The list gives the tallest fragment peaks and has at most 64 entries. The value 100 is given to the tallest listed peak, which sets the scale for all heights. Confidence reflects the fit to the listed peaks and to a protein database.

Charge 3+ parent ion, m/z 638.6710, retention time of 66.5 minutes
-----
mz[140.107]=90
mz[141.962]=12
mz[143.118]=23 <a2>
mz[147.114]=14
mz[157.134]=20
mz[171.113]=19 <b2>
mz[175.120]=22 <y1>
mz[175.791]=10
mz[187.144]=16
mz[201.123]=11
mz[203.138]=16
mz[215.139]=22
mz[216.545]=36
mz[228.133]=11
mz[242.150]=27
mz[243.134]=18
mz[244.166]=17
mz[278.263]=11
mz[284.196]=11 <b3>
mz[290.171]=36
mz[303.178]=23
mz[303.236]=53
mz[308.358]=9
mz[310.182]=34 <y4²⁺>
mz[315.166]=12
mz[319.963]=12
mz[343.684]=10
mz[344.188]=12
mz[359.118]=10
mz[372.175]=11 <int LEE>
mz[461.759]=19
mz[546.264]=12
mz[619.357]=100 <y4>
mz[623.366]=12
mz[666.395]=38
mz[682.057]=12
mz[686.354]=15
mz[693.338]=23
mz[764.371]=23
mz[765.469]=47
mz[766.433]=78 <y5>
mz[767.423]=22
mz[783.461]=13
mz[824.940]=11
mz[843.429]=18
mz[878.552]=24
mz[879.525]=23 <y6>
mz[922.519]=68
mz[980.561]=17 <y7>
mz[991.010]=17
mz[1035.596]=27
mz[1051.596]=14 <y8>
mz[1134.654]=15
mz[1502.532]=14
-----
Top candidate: GLLEESSFATLFPK[Propionyl]YR
Probability: 90%
Mods: propionylation on K14
Formula: C90H136N20O26
Mass error: -1.2 ppm
Explained intensity: 27%
Bonds covered: 8 of 15
Protein: KRR1 small subunit processome component homolog (KRR1, Q13601)
Protein's organism: Homo sapiens
Observed mass: 1912.991 Da
Residues whose order the peaks leave open: G1-L2, E4-F8, P13-Y15

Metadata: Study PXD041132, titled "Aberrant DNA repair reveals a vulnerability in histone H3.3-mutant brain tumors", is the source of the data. The biological source of the sample is Homo sapiens. Protein digestion was performed with trypsin. Peptides were fragmented with HCD and the spectra were recorded on Q Exactive HF.